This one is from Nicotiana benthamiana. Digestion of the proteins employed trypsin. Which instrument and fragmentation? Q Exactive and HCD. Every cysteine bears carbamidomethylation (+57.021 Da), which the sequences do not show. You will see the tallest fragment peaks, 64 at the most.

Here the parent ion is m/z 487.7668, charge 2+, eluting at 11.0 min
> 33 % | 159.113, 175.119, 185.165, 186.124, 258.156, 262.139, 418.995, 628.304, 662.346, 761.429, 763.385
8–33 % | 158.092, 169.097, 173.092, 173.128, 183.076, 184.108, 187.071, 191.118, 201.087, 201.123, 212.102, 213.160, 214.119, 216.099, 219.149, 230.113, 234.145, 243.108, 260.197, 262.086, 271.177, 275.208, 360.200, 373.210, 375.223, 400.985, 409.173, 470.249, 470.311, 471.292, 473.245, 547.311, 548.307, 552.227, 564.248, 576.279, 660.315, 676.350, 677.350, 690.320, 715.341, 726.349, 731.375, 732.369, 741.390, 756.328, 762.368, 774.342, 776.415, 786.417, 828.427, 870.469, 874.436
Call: NVVNQTTAK
Posterior probability: 0.95
Modified residues: none
Formula: C40H71N13O15
Theoretical neutral mass: 973.5193 Da
Mass error: -0.2 ppm
Explained intensity: 18%
Bond coverage: 4 of 8
Measured neutral mass: 973.519 Da
Order not fixed by the main ion series: N1-V2, Q5-A8
Identified fragments:
a2	186.124
y2-NH3	201.123
b2	214.119
y5	548.307
y6	662.346
y7	761.429
b8	828.427